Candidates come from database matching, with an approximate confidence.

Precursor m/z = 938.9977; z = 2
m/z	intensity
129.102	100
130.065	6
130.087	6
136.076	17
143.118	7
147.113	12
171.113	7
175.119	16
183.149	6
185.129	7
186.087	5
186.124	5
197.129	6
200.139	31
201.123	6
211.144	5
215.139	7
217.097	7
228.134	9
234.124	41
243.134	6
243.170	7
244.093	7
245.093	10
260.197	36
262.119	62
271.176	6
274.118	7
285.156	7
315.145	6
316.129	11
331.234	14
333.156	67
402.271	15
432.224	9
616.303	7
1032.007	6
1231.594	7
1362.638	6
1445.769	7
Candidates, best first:
  NFAVDQGKLEEMIAAKL [99%]
Elemental formula: C83H137N21O26S
Calculated mass: 1875.9764 Da
Error: +2.3 ppm
Explained intensity: 65%
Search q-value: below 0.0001
From protein: Transaldolase (tal, B6ERE2)
Protein's organism: Aliivibrio salmonicida
Neutral mass: 1875.981 Da
Order not shown by the fragments: N1-F2, D5-E11, K16-L17
Interpreted peaks:
129.102	100	?
130.065	6	?
130.087	6	?
136.076	17	?
143.118	7	internal AV-CO
147.113	12	?
171.113	7	internal AV
175.119	16	?
183.149	6	?
185.129	7	internal IA
186.087	5	internal QG
186.124	5	internal GK
197.129	6	?
200.139	31	internal AK
201.123	6	?
211.144	5	?
215.139	7	internal LE-CO
217.097	7	?
228.134	9	?
234.124	41	a2
243.134	6	internal LE
243.170	7	y2-NH3
244.093	7	internal DQ
245.093	10	b2-NH3
260.197	36	y2
262.119	62	b2
271.176	6	internal AAK
274.118	7	?
285.156	7	?
315.145	6	b3-H2O
316.129	11	b3-NH3
331.234	14	y3
333.156	67	b3
402.271	15	y4
432.224	9	b4
616.303	7	b11^2
1032.007	6	?
1231.594	7	b11
1362.638	6	b12
1445.769	7	y13

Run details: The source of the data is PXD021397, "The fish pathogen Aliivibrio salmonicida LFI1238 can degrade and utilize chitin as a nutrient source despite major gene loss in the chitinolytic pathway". The sample derives from Aliivibrio salmonicida LFI1238. Sample details: strain: LFI1238; medium: minimal medium with 1% beta-chitin as sole carbon source; time: mid-exponential phase. Protein cleavage by trypsin. Fragmentation: HCD; instrument: Q Exactive.